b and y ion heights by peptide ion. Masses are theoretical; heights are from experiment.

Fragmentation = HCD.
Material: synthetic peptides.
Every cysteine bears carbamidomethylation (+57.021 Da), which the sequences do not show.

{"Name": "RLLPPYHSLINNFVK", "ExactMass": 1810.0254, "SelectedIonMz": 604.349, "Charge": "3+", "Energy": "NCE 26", "msms": [[147.113, 182, "y1"], [246.181, 91, "y2"], [383.277, 273, "b3"], [439.256, 636, "b7^2"], [482.772, 455, "b8^2"], [536.301, 455, "y9^2"], [539.314, 182, "b9^2"], [595.856, 182, "b10^2"], [621.336, 182, "y5"], [652.877, 182, "b11^2"], [709.899, 727, "b12^2"], [714.885, 91, "y12^2"], [734.420, 273, "y6"], [740.445, 1000, "b6"], [783.433, 455, "b13^2"], [832.967, 182, "b14^2"], [847.504, 273, "y7"], [934.536, 818, "y8"]]}

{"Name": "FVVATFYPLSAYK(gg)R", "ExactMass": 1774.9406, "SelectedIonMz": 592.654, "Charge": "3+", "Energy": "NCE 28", "msms": [[175.119, 30, "y1"], [247.144, 390, "b2"], [290.664, 10, "y3^2"], [346.213, 70, "b3"], [369.698, 30, "y5^2"], [417.250, 60, "b4"], [474.767, 490, "y7^2"], [518.297, 30, "b5"], [556.298, 200, "y8^2"], [580.320, 150, "y3"], [629.833, 30, "y9^2"], [651.357, 160, "y4"], [665.366, 60, "b6"], [715.875, 90, "y11^2"], [738.389, 520, "y5"], [765.409, 150, "y12^2"], [814.943, 10, "y13^2"], [828.429, 90, "b7"], [851.473, 140, "y6"], [925.482, 20, "b8"], [948.526, 1000, "y7"], [1111.589, 160, "y8"], [1258.658, 40, "y9"], [1359.698, 20, "b12"]]}

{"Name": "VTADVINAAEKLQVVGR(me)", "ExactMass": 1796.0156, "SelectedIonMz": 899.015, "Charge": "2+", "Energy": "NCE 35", "msms": [[189.135, 180, "y1"], [201.123, 220, "b2"], [246.156, 40, "y2"], [345.224, 90, "y3"], [387.187, 720, "b4"], [444.293, 40, "y4"], [486.256, 180, "b5"], [572.352, 140, "y5"], [599.849, 50, "y11^2"], [656.391, 120, "y12^2"], [685.436, 200, "y6"], [705.925, 40, "y13^2"], [763.438, 40, "y14^2"], [798.957, 30, "y15^2"], [813.531, 230, "y7"], [849.481, 40, "y16^2"], [942.573, 280, "y8"], [1013.610, 490, "y9"], [1084.647, 390, "y10"], [1198.690, 1000, "y11"], [1311.774, 530, "y12"], [1596.907, 40, "y15"]]}

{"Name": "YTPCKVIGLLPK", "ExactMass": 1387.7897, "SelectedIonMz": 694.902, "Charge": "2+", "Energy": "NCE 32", "msms": [[147.113, 80, "y1"], [244.166, 790, "y2"], [265.118, 140, "b2"], [357.250, 80, "y3"], [470.334, 10, "y4"], [514.320, 120, "y9^2"], [527.355, 110, "y5"], [562.847, 1000, "y10^2"], [613.370, 100, "y11^2"], [640.439, 120, "y6"], [739.508, 130, "y7"], [749.365, 20, "b6"], [862.449, 20, "b7"], [867.603, 150, "y8"], [919.471, 10, "b8"], [1027.633, 60, "y9"], [1032.555, 30, "b9"], [1124.686, 280, "y10"], [1145.639, 40, "b10"]]}

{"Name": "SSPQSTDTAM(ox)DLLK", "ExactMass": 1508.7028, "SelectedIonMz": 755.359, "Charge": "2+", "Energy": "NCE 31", "msms": [[147.113, 100, "y1"], [175.071, 30, "b2"], [260.197, 80, "y2"], [373.281, 60, "y3"], [400.183, 40, "b4"], [487.215, 10, "b5"], [488.308, 50, "y4"], [619.800, 30, "y11^2"], [635.343, 40, "y5"], [668.327, 1000, "y12^2"], [706.380, 60, "y6"], [711.843, 30, "y13^2"], [807.428, 130, "y7"], [922.455, 130, "y8"], [1023.503, 200, "y9"], [1110.535, 570, "y10"], [1238.593, 70, "y11"], [1335.646, 30, "y12"]]}

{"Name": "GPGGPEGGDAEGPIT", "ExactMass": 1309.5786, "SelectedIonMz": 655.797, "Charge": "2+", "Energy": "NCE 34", "msms": [[120.066, 220, "y1"], [155.081, 400, "b2"], [212.103, 60, "b3"], [233.150, 40, "y2"], [269.124, 120, "b4"], [330.202, 170, "y3"], [366.177, 40, "b5"], [387.224, 90, "y4"], [495.220, 250, "b6"], [552.241, 120, "b7"], [609.263, 60, "b8"], [724.290, 250, "b9"], [795.327, 260, "b10"], [924.369, 160, "b11"], [981.391, 1000, "b12"], [1191.528, 20, "b14"]]}

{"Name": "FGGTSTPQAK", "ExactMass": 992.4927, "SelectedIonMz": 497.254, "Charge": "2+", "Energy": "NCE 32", "msms": [[147.113, 60, "y1"], [205.097, 530, "b2"], [218.150, 110, "y2"], [262.119, 190, "b3"], [346.208, 20, "y3"], [363.166, 50, "b4"], [443.261, 930, "y4"], [544.309, 200, "y5"], [631.341, 470, "y6"], [732.389, 180, "y7"], [789.410, 570, "y8"], [846.432, 1000, "y9"]]}

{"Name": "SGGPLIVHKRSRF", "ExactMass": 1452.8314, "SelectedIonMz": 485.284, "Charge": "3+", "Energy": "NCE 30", "msms": [[145.061, 284, "b2"], [202.082, 137, "b3"], [299.135, 42, "b4"], [347.211, 32, "y5^2"], [412.219, 53, "b5"], [415.741, 126, "y6^2"], [465.275, 610, "y7^2"], [521.817, 1000, "y8^2"], [523.317, 32, "b10^2"], [578.359, 937, "y9^2"], [626.885, 684, "y10^2"], [655.396, 663, "y11^2"], [683.907, 558, "y12^2"]]}

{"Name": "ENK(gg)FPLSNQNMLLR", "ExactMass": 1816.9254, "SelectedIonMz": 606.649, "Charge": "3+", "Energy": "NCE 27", "msms": [[175.119, 260, "y1"], [288.203, 330, "y2"], [387.718, 140, "y6^2"], [401.287, 380, "y3"], [444.740, 160, "y7^2"], [486.231, 140, "b3"], [532.328, 470, "y4"], [593.324, 860, "y10^2"], [633.299, 230, "b4"], [646.370, 1000, "y5"], [666.858, 310, "y11^2"], [774.429, 500, "y6"], [787.927, 160, "y12^2"], [843.436, 200, "b6"], [888.472, 330, "y7"], [975.504, 720, "y8"], [1185.641, 140, "y10"]]}

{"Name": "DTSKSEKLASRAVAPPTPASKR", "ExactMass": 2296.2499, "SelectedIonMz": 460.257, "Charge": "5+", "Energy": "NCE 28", "msms": [[175.119, 60, "y1"], [217.082, 50, "b2"], [279.672, 410, "y5^2"], [303.214, 20, "y2"], [390.246, 120, "y3"], [427.248, 50, "y8^2"], [445.235, 20, "b8^2"], [458.584, 50, "b13^3"], [461.283, 160, "y4"], [470.272, 30, "y14^3"], [482.263, 1000, "b14^3"], [514.614, 220, "b15^3"], [546.965, 20, "b16^3"], [558.336, 660, "y5"], [580.648, 50, "b17^3"], [648.284, 20, "b6"], [659.383, 30, "y6"], [669.386, 20, "y13^2"], [687.373, 20, "b13^2"], [722.891, 290, "b14^2"], [756.436, 20, "y7"], [771.418, 20, "b15^2"], [776.378, 20, "b7"]]}

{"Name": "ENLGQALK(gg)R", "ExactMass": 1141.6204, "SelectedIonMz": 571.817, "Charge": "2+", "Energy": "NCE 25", "msms": [[175.119, 250, "y1"], [244.093, 590, "b2"], [357.177, 200, "b3"], [365.222, 40, "y5^2"], [393.733, 100, "y6^2"], [414.198, 60, "b4"], [417.257, 300, "y2"], [450.275, 350, "y7^2"], [507.296, 100, "y8^2"], [530.341, 430, "y3"], [542.257, 70, "b5"], [601.378, 830, "y4"], [613.294, 50, "b6"], [726.378, 20, "b7"], [729.437, 300, "y5"], [786.458, 1000, "y6"], [899.542, 280, "y7"], [968.516, 40, "b8"]]}